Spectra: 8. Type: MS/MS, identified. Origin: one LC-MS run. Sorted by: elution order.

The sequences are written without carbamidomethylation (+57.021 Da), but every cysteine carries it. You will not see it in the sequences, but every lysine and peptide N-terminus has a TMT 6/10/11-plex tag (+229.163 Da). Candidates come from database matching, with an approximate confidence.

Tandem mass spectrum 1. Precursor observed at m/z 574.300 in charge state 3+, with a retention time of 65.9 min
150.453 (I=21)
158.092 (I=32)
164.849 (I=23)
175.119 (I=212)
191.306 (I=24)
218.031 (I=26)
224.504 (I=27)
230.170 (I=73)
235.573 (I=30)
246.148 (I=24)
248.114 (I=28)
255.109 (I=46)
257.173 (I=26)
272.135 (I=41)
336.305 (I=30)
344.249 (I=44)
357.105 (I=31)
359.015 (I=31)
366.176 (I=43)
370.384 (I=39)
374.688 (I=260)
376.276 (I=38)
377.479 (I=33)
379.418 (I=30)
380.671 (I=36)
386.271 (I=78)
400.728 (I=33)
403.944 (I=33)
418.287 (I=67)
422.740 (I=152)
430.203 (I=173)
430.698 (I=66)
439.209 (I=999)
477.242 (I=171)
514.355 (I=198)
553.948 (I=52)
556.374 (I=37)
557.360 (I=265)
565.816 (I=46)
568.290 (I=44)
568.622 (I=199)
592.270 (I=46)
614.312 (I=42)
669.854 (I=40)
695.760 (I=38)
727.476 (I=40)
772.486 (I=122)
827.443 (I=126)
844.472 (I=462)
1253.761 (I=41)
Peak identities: y1 +R 175.119, y4 +STN 477.242, y5 +D 592.270, y6^2 +R 374.688, y7^2 +E 439.209, b1 +R 386.271, b5 844.472, b5^2 422.740, y1-NH3 158.092, y2-NH3 272.135, y6-NH3^2 366.176, y7-H2O^2 430.203, y7-NH3^2 430.698, b5-NH3 827.443, b8-NH3^2 614.312, precursor-H2O^3 568.290, precursor-NH3^3 568.622, cleaved tag 230.170
Leading candidate: RIETDERDSTNR, probability 95%
Modifications: only the fixed ones
Share of listed intensity explained: 67%
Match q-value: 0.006
Stretches of unproven order: I2-D5, S9-N11

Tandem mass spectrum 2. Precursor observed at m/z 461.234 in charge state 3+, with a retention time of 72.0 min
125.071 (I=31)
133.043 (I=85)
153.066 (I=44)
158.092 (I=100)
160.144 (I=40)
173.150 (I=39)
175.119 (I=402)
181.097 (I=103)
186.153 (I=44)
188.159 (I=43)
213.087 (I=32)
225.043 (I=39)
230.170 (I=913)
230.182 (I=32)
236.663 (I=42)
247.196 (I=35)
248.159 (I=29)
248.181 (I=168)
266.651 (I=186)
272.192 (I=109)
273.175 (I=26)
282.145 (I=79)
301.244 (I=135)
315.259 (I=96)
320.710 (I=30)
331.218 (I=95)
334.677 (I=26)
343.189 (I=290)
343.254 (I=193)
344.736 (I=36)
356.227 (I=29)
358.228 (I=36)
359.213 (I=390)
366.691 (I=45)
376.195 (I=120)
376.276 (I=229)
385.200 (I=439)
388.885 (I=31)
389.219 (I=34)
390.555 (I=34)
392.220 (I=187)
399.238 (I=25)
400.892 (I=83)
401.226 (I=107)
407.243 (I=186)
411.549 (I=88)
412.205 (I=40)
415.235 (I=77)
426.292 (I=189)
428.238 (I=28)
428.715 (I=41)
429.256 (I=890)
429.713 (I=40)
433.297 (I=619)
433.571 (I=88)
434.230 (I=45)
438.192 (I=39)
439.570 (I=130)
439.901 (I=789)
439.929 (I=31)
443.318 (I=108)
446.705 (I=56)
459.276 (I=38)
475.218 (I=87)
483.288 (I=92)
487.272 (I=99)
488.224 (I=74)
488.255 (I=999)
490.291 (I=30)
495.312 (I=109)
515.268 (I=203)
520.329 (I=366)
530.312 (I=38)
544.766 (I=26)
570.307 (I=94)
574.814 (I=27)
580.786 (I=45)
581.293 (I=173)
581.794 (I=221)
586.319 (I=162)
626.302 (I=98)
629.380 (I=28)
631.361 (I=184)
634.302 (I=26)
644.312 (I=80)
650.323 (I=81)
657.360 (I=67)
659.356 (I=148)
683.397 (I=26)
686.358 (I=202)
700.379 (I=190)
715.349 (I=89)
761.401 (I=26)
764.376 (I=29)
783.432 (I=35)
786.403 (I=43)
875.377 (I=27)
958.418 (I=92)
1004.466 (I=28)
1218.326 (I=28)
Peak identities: y1 +R 175.119, y2 +R 331.218, y4^2 +SN 266.651, y6^2 +AE 366.691, y7^2 +C 446.705, b1 +L 343.254, b2 +M[Oxidation] 490.291, b3 +C 650.323, y1-NH3 158.092, y3-NH3 428.238, y4-NH3 515.268, y5-NH3 644.312, y6-NH3 715.349, y7-NH3 875.377, y7-NH3^2 438.192, b2-CH4SO 426.292, b3-CH4SO 586.319, b4-CH4SO 657.360, b5-CH4SO 786.403, a1 315.259, precursor-CH4SO^3 439.901, imm C(cam) 133.043, cleaved tag 230.170
Leading candidate: LM[Oxidation]CAESNRR, probability 90%
Modifications: oxidation on M2
Share of listed intensity explained: 30%
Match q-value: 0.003
Stretches of unproven order: A4-E5, S6-N7

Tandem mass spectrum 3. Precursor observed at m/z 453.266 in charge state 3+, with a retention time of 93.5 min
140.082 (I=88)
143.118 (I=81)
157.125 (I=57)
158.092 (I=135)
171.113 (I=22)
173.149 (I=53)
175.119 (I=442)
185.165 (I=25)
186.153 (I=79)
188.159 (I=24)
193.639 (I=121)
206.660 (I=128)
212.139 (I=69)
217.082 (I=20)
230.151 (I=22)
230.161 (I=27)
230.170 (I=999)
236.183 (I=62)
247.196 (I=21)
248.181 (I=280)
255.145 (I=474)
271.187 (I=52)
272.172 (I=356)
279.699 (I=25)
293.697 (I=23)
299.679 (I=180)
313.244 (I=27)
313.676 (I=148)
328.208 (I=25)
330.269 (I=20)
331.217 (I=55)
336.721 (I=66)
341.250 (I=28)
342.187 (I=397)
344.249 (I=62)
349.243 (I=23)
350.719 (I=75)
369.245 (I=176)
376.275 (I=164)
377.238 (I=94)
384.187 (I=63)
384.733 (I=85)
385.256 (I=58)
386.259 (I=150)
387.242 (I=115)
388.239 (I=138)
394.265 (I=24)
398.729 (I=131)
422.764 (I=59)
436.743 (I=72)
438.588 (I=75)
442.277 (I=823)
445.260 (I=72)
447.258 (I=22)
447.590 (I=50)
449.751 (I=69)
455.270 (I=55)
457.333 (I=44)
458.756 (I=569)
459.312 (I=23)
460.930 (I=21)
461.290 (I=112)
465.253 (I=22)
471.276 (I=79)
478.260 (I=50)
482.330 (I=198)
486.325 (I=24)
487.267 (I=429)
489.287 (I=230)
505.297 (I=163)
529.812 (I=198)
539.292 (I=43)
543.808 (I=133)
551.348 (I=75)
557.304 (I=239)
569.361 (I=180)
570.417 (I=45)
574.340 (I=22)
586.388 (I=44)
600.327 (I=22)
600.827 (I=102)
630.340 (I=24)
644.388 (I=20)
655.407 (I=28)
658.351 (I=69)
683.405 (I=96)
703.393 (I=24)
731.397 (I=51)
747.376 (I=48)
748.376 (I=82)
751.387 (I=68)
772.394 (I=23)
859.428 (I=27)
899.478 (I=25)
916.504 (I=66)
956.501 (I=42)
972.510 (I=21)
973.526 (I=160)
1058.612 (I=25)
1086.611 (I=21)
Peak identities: y1 +R 175.119, y2 +P 272.172, y3 +L 385.256, y4 +G 442.277, y5 +D 557.304, y6 +T 658.351, y7 +N 772.394, y8 +S 859.428, y9 +L 972.510, b1^2 +R 193.639, b3 +LS 586.388, b3^2 293.697, b4^2 +N 350.719, b6 +TD 916.504, b6^2 458.756, b7 +G 973.526, b7^2 487.267, b8 +L 1086.611, b8^2 543.808, y1-NH3 158.092, y2-NH3 255.145, y5-H2O 539.292, b2-NH3 482.330, b3-NH3 569.361, b4-NH3 683.405, b6-NH3 899.478, b6-H2O^2 449.751, b7-NH3 956.501, b7-H2O^2 478.260, a8 1058.612, precursor-H2O^3 447.258, precursor-NH3^3 447.590, GL-CO internal 143.118, GL internal 171.113, TD internal 217.082, cleaved tag 230.170
Leading candidate: RLSNTDGLPR, probability 90%
Modifications: only the fixed ones
Share of listed intensity explained: 55%
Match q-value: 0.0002
Stretches of unproven order: none

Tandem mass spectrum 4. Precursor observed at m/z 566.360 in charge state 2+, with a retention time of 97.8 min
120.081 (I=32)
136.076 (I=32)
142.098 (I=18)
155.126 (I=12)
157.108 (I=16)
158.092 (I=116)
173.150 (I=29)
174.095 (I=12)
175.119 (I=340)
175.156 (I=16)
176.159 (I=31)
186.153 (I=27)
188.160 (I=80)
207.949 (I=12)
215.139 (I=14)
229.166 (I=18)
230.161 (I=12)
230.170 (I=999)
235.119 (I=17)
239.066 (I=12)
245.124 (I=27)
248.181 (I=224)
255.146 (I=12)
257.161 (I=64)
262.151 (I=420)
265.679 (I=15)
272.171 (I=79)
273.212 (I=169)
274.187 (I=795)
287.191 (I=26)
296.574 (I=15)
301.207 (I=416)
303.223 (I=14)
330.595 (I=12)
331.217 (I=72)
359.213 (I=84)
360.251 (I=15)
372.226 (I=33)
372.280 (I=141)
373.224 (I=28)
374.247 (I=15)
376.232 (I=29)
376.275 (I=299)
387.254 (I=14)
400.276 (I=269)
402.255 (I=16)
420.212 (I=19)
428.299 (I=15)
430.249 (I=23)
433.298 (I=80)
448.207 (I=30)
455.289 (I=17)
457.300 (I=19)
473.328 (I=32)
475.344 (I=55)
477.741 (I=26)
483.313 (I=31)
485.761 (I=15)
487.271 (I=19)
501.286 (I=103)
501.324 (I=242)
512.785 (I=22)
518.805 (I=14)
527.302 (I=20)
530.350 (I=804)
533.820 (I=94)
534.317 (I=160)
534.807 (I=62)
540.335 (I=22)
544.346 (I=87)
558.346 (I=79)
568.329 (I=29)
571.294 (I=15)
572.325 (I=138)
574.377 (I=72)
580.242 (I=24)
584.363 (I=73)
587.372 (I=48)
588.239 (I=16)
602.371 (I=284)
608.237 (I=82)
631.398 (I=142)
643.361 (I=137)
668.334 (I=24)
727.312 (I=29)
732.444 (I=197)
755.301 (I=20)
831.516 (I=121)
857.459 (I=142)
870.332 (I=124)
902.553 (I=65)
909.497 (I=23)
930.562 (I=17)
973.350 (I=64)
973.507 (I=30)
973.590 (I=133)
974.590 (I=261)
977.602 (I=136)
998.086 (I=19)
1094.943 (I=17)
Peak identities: y1 +K 376.275, y2 +G 433.298, y3 +P 530.350, y4 +T 631.398, y5 +T 732.444, y6 +V 831.516, b1 +A 301.207, b2 +V 400.276, b3 +T 501.324, b4 +T 602.371, b3-H2O 483.313, b4-H2O 584.363, a1 273.212, a2 372.280, a3 473.328, a4 574.377, cleaved tag 230.170
Leading candidate: AVTTPGK, probability 99%
Modifications: only the fixed ones
Share of listed intensity explained: 45%
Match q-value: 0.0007
Stretches of unproven order: none

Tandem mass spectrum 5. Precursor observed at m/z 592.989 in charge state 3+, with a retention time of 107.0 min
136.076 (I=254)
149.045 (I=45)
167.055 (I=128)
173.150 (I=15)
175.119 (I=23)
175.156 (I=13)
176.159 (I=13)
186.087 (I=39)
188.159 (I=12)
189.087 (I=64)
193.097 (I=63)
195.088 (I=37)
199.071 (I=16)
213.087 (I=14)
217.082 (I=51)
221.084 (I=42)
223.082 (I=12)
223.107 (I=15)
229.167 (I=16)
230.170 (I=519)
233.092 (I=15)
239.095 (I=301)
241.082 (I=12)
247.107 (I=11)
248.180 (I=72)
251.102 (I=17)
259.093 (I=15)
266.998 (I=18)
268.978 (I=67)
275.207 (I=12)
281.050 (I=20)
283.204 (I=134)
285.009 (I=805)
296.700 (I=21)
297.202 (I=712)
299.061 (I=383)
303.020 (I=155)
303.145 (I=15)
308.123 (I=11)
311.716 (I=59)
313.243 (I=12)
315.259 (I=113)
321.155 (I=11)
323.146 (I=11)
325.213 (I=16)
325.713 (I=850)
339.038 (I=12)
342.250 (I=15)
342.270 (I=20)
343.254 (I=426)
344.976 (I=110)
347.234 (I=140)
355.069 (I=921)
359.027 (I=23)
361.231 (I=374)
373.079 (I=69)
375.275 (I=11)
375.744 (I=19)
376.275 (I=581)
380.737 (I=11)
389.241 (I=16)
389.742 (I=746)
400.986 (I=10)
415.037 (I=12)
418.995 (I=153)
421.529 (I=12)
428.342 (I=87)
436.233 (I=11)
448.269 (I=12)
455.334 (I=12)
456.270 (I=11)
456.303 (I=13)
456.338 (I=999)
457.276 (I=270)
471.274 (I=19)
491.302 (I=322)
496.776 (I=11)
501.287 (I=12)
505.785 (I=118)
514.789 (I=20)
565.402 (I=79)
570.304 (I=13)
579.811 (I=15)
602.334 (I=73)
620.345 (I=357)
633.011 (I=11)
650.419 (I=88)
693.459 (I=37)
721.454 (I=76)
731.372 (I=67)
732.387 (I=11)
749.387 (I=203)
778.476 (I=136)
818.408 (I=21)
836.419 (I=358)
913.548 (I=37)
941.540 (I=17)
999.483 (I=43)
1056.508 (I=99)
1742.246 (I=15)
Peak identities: y1 +K 376.275, y2 +D 491.302, y3 +E 620.345, y4 +E 749.387, y5 +S 836.419, y6 +Y 999.483, y7 +G 1056.508, b1 +I 343.254, b2 +I 456.338, b3^2 +H 297.202, b4 +G 650.419, b4^2 325.713, b5 +A 721.454, b5^2 361.231, b6 +G 778.476, b6^2 389.742, b7 +Y 941.540, b7^2 471.274, b8^2 +S 514.789, y3-H2O 602.334, y4-H2O 731.372, y5-H2O 818.408, b6-H2O^2 380.737, b8-H2O^2 505.785, b9-H2O^2 570.304, a1 315.259, a2 428.342, a3 565.402, a5 693.459, a7 913.548, GAG internal 186.087, SE-CO internal 189.087, HG internal 195.088, SE-H2O internal 199.071, SE internal 217.082, YS-CO internal 223.107, YS-H2O internal 233.092, EE-H2O internal 241.082, YS internal 251.102, EE internal 259.093, GYS internal 308.123, HGAG internal 323.146, imm Y 136.076, cleaved tag 230.170
Leading candidate: IIHGAGYSEEDK, probability 99%
Modifications: only the fixed ones
Share of listed intensity explained: 65%
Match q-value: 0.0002
Stretches of unproven order: none

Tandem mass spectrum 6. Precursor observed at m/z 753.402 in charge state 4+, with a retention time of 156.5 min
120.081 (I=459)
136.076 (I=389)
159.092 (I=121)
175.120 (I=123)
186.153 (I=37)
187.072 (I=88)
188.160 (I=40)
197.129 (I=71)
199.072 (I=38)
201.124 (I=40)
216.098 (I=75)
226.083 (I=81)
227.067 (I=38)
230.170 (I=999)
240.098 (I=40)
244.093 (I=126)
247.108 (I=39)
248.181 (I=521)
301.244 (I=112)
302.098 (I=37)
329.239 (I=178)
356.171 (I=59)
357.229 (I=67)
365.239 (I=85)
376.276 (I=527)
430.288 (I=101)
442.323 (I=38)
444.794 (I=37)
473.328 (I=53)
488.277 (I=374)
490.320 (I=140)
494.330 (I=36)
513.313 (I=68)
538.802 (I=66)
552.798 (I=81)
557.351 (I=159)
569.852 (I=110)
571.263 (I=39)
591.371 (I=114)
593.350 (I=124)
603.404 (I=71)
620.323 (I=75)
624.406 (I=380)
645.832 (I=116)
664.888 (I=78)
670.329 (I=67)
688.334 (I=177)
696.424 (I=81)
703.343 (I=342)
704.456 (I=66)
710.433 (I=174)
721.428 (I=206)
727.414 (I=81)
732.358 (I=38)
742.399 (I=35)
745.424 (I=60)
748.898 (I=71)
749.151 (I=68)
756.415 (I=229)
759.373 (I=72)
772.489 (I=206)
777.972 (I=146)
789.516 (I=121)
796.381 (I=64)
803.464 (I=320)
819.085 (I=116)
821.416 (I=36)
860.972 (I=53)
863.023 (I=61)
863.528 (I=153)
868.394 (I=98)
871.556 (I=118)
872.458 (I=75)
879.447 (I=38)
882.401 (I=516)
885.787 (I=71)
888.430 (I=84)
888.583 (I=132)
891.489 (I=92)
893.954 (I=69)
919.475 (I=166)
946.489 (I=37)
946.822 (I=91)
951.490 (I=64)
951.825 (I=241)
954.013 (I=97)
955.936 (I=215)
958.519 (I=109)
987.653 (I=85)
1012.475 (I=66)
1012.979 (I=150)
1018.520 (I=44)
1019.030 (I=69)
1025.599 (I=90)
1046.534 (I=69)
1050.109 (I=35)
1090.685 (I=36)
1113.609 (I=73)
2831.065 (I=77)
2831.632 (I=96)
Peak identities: y1 +K 376.276, y5 789.516, y6 +V 888.583, y6^2 444.794, y7 +V 987.653, y7^2 494.330, y9^2 +FL 624.406, y11^2 +GD 710.433, y13^2 +GE 803.464, y14^2 +D 860.972, y16^2 +GE 954.013, y17^2 +E 1018.520, b1 +V 329.239, b2 +I 442.323, b3 +D 557.351, b4^2 +R 357.229, b6^2 +FD 488.277, b7^2 +E 552.798, b9^2 +GE 645.832, b10^2 +D 703.343, b12^2 +GE 796.381, b14^2 +GD 882.401, b15^2 +F 955.936, b16^2 +L 1012.475, y5-NH3 772.489, y6-NH3 871.556, b4-NH3 696.424, b6-NH3 958.519, a1 301.244, precursor-H2O^4 748.898, precursor-NH3^4 749.151, EG internal 187.072, SI internal 201.124, GEG-H2O internal 226.083, GEG internal 244.093, DEG internal 302.098, imm F 120.081, cleaved tag 230.170, b16^2+i 1012.979, y17^2+i 1019.030
Leading candidate: VIDRFDEGEDGEGDFLVVGSIRK, probability 99%
Modifications: only the fixed ones
Share of listed intensity explained: 55%
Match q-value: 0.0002
Stretches of unproven order: F5-D6, G8-E9, G11-E12, G13-D14, G19-R22

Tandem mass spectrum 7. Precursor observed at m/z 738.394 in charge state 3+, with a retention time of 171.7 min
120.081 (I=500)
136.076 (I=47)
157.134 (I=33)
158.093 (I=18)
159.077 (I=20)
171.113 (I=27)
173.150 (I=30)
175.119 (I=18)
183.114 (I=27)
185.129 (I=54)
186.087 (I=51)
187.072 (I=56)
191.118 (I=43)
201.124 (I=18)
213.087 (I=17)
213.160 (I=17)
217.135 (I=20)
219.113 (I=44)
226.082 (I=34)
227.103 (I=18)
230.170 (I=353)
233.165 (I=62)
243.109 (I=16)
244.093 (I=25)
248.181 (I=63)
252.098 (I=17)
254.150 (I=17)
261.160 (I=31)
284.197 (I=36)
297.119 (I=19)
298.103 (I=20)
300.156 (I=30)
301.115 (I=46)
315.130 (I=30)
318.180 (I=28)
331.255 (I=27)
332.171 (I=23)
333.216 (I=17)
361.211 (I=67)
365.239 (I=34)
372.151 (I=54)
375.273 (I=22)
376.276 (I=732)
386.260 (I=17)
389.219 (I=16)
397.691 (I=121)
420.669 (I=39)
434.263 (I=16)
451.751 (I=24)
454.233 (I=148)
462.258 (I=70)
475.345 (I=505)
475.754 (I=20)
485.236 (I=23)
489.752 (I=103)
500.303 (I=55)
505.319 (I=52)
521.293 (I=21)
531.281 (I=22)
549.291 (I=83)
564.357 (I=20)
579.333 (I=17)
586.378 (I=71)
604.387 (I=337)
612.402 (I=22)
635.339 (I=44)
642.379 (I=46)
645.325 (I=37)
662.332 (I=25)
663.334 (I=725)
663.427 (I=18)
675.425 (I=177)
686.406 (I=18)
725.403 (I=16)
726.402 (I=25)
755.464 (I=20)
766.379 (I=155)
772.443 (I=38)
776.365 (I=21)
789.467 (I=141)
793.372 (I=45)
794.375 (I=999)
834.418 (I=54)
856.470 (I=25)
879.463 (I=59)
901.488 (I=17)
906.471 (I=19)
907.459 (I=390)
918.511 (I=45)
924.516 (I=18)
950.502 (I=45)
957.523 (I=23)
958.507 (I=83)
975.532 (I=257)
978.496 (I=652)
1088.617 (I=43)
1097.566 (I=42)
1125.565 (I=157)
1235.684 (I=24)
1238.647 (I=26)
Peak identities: y1 +K 376.276, y2 +V 475.345, y3 +E 604.387, y4 +A 675.425, y5 +N 789.467, y6 +E 918.511, y7 +G 975.532, y8 +L 1088.617, y9 +F 1235.684, b1 +M 361.211, b2 +T 462.258, b3 +S 549.291, b4 +N 663.334, b5 +M 794.375, b6 +L 907.459, b7 +A 978.496, b8 +F 1125.565, b9 +L 1238.647, y3-H2O 586.378, y5-NH3 772.443, y6-NH3 901.488, y7-H2O 957.523, y7-NH3 958.507, b3-H2O 531.281, b4-H2O 645.325, b5-H2O 776.365, a1 333.216, a2 434.263, a3 521.293, a4 635.339, a5 766.379, a6 879.463, a7 950.502, a8 1097.566, LA-CO internal 157.134, NA-CO internal 158.093, GE-CO internal 159.077, LG internal 171.113, LA internal 185.129, NA internal 186.087, GE internal 187.072, AF-CO internal 191.118, AF internal 219.113, EN-H2O internal 226.082, FL-CO internal 233.165, EN internal 244.093, FL internal 261.160, ENA-H2O internal 297.119, LGE internal 300.156, GEN internal 301.115, ENA internal 315.130, FLG internal 318.180, GENA internal 372.151, AFLG internal 389.219, imm F 120.081, cleaved tag 230.170
Leading candidate: MTSNMLAFLGENAEVK, probability 99%
Modifications: only the fixed ones
Share of listed intensity explained: 84%
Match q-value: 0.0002
Stretches of unproven order: none

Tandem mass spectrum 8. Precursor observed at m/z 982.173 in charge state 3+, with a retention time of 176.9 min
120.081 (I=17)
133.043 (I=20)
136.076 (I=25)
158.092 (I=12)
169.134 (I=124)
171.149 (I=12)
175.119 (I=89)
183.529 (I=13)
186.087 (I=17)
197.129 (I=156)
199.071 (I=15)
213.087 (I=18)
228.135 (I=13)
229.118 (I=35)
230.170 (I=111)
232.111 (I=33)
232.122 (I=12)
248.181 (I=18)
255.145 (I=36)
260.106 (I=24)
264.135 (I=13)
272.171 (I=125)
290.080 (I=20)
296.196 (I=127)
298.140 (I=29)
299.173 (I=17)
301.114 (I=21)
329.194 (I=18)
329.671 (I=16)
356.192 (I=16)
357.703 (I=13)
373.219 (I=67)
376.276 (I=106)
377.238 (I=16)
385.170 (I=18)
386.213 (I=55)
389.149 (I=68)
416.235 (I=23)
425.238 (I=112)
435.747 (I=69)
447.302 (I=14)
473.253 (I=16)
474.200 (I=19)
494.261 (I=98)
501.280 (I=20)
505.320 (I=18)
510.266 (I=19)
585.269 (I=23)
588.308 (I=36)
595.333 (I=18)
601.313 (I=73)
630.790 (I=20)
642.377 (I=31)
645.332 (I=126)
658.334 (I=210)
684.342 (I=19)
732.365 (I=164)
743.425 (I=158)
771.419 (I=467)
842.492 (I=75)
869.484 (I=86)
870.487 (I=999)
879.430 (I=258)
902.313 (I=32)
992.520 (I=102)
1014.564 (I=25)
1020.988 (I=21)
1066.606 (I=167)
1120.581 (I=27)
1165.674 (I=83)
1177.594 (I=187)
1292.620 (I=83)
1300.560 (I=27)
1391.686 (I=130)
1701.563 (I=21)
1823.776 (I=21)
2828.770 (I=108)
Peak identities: y1 +R 175.119, y2 +P 272.171, y3 +T 373.219, y4 +Q 501.280, y5 +S 588.308, y6 +G 645.332, y7 +S 732.365, y8 +F 879.430, y9 +L 992.520, y10 +Q 1120.581, y11 +G 1177.594, y12 +D 1292.620, y13 +V 1391.686, b2 +GE 416.235, b3 +G 473.253, b4 +Q 601.313, b5 +G 658.334, b6 +L 771.419, b7 +V 870.487, b9 +PV 1066.606, b10 +V 1165.674, y1-NH3 158.092, y2-NH3 255.145, y3-NH3 356.192, a6 743.425, a7 842.492, VP-CO internal 169.134, GQ internal 186.087, VP internal 197.129, VE internal 229.118, CV-CO internal 232.111, CV internal 260.106, EC internal 290.080, VPV internal 296.196, QGL internal 299.173, DGQ internal 301.114, VEC internal 389.149, PVVE internal 425.238, CVVD internal 474.200, PVVEC internal 585.269, PVVECV internal 684.342, imm F 120.081, imm C(cam) 133.043, cleaved tag 230.170
Leading candidate: GEGQGLVPVVECVVDGQLFSGSQTPR, probability 99%
Modifications: only the fixed ones
Share of listed intensity explained: 82%
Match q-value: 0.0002
Stretches of unproven order: G1-E2, P8-V9, E11-V13

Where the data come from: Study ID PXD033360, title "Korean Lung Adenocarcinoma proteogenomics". Biological source: Homo sapiens. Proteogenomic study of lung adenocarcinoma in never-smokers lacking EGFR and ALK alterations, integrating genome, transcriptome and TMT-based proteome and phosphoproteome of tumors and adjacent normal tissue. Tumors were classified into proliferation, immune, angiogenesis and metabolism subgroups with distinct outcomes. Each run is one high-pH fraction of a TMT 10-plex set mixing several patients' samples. Sample details: material: lung tissue; clinical group: never-smoker lung adenocarcinoma without EGFR or ALK alteration; extract: tryptic peptides, high-pH reversed-phase fraction, global proteome; fraction: 13. Protease used: trypsin. MS2 spectra: HCD, acquired on Q Exactive.